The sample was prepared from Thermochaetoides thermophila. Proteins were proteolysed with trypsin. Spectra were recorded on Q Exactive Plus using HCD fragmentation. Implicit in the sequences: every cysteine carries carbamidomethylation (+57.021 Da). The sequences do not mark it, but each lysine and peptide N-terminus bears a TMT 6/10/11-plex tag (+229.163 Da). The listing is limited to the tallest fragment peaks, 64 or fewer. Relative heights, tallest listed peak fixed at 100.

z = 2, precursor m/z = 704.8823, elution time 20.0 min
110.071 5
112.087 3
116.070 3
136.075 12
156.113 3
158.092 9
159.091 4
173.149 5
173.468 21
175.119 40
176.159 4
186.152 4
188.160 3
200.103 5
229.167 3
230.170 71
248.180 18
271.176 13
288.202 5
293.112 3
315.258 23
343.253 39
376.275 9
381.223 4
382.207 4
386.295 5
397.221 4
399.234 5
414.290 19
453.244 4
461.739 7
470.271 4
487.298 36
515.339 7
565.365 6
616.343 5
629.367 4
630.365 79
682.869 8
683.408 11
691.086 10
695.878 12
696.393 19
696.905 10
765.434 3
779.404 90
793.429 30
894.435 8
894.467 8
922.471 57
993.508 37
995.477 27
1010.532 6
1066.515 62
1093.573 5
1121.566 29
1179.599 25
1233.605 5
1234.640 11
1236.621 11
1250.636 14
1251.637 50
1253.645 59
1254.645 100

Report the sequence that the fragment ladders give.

Precursor (2+) at m/z 704.8823: neutral mass 1407.750 Da.

Here is the y series, read from the C-terminus and starting from water plus a proton (19.018):
y1 175.119: +156.101 = R
y2 288.202: +113.083 = L/I
y4 487.298: +199.096 = a gap that fits A + Q (order open)
y5 616.343: +129.045 = E
y6 779.404: +163.061 = Y
y7 894.435: +115.031 = D
y8 995.477: +101.042 = T
y9 1066.515: +71.038 = A
Delta (MH+ - last y): 342.24 = L/I with the terminal +229.16

b-ion ladder, read starting at the N-terminus, from a single proton (1.007):
b1 343.253: +342.246 = L/I with the terminal +229.16
b2 414.290: +71.037 = A
b3 515.339: +101.049 = T
b4 630.365: +115.026 = D
b5 793.429: +163.064 = Y
b6 922.471: +129.042 = E
b7 993.508: +71.037 = A
b8 1121.566: +128.058 = Q
b9 1234.640: +113.074 = L/I
From the end of the b ladder to the whole peptide (MH+, less water): 156.11 = R

Assigned peptide LATDYEAQLR, theoretical mass 1407.756 Da. These steps cannot tell L from I.

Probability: 0.99
Peak labels: 112.087 is immonium R-NH3; 136.075 is immonium Y; 158.092 is y(1)-NH3; 175.119 is y(1); 200.103 is int AQ; 230.170 is cleaved tag; 271.176 is y(2)-NH3; 288.202 is y(2); 293.112 is int YE; 315.258 is a(1); 343.253 is b(1); 386.295 is a(2); 399.234 is y(3)-NH3; 414.290 is b(2); 470.271 is y(4)-NH3; 487.298 is y(4); 515.339 is b(3); 616.343 is y(5); 630.365 is b(4); 695.878 is parent-H2O++; 765.434 is a(5); 779.404 is y(6); 793.429 is b(5); 894.435 is y(7); 922.471 is b(6); 993.508 is b(7); 995.477 is y(8); 1066.515 is y(9); 1093.573 is a(8); 1121.566 is b(8); 1234.640 is b(9)